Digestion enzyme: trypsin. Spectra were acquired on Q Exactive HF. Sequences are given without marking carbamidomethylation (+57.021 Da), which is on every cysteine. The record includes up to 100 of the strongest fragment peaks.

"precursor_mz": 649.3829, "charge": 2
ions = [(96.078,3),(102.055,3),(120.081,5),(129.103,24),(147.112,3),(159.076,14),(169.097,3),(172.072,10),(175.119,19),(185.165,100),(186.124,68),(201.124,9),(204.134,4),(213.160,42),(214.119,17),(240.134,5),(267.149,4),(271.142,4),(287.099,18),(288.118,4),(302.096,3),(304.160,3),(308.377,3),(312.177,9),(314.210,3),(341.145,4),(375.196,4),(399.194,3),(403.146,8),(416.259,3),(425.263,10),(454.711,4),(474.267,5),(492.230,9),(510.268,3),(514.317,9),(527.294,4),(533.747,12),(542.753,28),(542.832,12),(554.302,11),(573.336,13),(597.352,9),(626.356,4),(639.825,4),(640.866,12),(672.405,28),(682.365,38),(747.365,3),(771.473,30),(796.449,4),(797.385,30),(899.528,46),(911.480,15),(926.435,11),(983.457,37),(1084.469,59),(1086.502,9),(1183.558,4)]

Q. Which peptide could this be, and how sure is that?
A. NVGKQVVVVARE (0.99)

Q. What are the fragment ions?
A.
102.055: imm(E)
186.124: a2
214.119: b2
271.142: b3
304.160: y2
375.196: y3
474.267: y4
510.268: b5-NH3
514.317: y9²⁺
527.294: b5
542.832: y10²⁺
573.336: y5
626.356: b6
640.866: parent-NH3²⁺
672.405: y6
771.473: y7
899.528: y8
Another precursor seems to contribute: LVTGEDGAELHR, 2+, precursor 648.83. Ions: y1 175.119, b2 213.160, y2 312.177, b3 314.210, y3 425.263, y4 554.302, y6 682.365, y8 926.435, y9 983.457